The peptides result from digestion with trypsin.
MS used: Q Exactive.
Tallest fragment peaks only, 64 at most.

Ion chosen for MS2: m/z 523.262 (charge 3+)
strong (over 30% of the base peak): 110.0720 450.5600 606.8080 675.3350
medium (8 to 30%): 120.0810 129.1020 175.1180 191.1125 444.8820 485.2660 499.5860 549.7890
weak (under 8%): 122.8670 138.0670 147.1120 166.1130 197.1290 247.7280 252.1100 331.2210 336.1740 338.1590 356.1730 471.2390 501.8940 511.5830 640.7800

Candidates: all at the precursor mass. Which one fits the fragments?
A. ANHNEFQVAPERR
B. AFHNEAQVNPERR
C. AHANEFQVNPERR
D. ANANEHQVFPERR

B, peptide AFHNEAQVNPERR. Ion matches (b and y): 3 for A, 8 for B, 3 for C and 3 for D.

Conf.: confident, 99%
Identified fragments: immonium H (110.07), immonium F (120.08), y(2)++ (166.11), y(1) (175.12), int HN (252.11), y(2) (331.22), b(3)-H2O (338.16), b(3) (356.17), y(11)+++ (450.56), y(8)++ (485.27), y(12)+++ (499.59), y(9)++ (549.79), y(10)++ (606.81), y(11)++ (675.34)